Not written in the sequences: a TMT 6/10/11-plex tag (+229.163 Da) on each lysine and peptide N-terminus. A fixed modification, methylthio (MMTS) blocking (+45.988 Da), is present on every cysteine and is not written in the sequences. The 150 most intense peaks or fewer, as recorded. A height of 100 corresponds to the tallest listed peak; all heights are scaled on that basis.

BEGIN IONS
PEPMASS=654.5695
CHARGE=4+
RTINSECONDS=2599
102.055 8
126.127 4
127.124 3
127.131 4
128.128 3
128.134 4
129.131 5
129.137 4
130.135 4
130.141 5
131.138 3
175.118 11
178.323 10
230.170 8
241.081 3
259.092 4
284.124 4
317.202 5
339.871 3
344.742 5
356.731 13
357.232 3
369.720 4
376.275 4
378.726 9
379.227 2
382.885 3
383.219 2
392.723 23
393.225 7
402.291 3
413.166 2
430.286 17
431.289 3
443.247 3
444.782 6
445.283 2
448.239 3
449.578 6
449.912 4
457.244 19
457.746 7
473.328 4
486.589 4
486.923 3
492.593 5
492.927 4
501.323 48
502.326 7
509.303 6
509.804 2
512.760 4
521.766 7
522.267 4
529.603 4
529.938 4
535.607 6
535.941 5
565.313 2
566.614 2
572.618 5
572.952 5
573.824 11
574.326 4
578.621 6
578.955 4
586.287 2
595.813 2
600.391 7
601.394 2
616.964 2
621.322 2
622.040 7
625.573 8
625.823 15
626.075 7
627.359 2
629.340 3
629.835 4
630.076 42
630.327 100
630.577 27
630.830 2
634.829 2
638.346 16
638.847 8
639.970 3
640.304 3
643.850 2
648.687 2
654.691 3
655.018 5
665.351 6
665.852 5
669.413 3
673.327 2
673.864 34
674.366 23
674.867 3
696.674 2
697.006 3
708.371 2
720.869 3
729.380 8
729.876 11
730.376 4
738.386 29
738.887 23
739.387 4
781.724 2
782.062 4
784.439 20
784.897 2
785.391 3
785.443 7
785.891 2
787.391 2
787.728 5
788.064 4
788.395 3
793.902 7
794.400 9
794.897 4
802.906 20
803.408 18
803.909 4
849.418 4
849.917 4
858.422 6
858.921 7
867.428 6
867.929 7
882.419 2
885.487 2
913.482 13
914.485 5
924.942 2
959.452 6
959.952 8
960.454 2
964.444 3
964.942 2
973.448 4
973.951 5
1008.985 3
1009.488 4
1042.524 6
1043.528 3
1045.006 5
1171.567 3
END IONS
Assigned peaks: 175.118 -> y1 +R, 344.742 -> y3++ +KR, 444.782 -> y5++ +AE, 509.303 -> y6++ +E, 339.871 -> y6+++, 573.824 -> y7++ +E, 382.885 -> y7+++, 638.346 -> y8++ +E, 673.864 -> y9++ +A, 449.578 -> y9+++, 738.386 -> y10++ +E, 492.593 -> y10+++, 802.906 -> y11++ +E, 535.607 -> y11+++, 867.428 -> y12++ +E, 578.621 -> y12+++, 924.942 -> y13++ +D, 616.964 -> y13+++, 317.202 -> b1 +S, 430.286 -> b2 +L, 501.323 -> b3 +A, 600.391 -> b4 +V, 882.419 -> b6 +S[Phospho]D, 565.313 -> y7-NH3++, 629.340 -> y8-H2O++, 629.835 -> y8-NH3++, 665.351 -> y9-NH3++, 729.380 -> y10-H2O++, 729.876 -> y10-NH3++, 793.902 -> y11-H2O++, 794.400 -> y11-NH3++, 858.422 -> y12-H2O++, 858.921 -> y12-NH3++, 959.452 -> y14-H3PO4++, 1008.985 -> y15-H3PO4++, 669.413 -> b5-H3PO4, 784.439 -> b6-H3PO4, 913.482 -> b7-H3PO4, 1042.524 -> b8-H3PO4, 1171.567 -> b9-H3PO4, 402.291 -> a2, 473.328 -> a3, 630.076 -> prec-H3PO4++++, 241.081 -> EE-H2O internal, 259.092 -> EE internal, 102.055 -> immonium E, 230.170 -> cleaved tag, 126.127 -> reporter ion, 127.124 -> reporter ion, 127.131 -> reporter ion, 128.128 -> reporter ion, 128.134 -> reporter ion, 129.131 -> reporter ion, 129.137 -> reporter ion, 130.135 -> reporter ion, 130.141 -> reporter ion, 131.138 -> reporter ion, 383.219 -> y7+++ M+1, 431.289 -> b2 M+1, 445.283 -> y5++ M+1, 449.912 -> y9+++ M+1, 492.927 -> y10+++ M+1, 502.326 -> b3 M+1, 509.804 -> y6++ M+1, 535.941 -> y11+++ M+1, 574.326 -> y7++ M+1, 578.955 -> y12+++ M+1, 601.394 -> b4 M+1, 630.327 -> prec-H3PO4++++ M+1, 630.577 -> prec-H3PO4++++ M+2, 630.830 -> prec-H3PO4++++ M+3, 638.847 -> y8++ M+1, 665.852 -> y9-NH3++ M+1, 674.366 -> y9++ M+1, 674.867 -> y9++ M+2, 730.376 -> y10-NH3++ M+1, 738.887 -> y10++ M+1, 739.387 -> y10++ M+2, 785.443 -> b6-H3PO4 M+1, 794.897 -> y11-NH3++ M+1, 803.408 -> y11++ M+1, 803.909 -> y11++ M+2, 867.929 -> y12++ M+1, 914.485 -> b7-H3PO4 M+1, 959.952 -> y14-H3PO4++ M+1, 960.454 -> y14-H3PO4++ M+2, 1009.488 -> y15-H3PO4++ M+1, 1043.528 -> b8-H3PO4 M+1
Suggested sequence: SLAVS[Phospho]DEEEAEEEAEKRR
Reliability: 0.99
Molecular formula: C99[13C]8H178N27[15N]2O44P
Calculated mass: 2614.2529 Da
Precursor mass error: -1.5 ppm
Backbone bonds with an ion: 15 of 17
Order not fixed by the main ion series: A14-E15, K16-R17

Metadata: Source organism: Mus musculus. Conditions of this sample: strain: C57BL/6J; material: quadriceps muscle; extract: TiO2 phosphopeptide enrichment (acetyl-lysine flow-through); sex: female; mixed groups: young, aged, aged + Corylin, pooled reference. The peptides result from digestion with trypsin. Run on Orbitrap Fusion Lumos.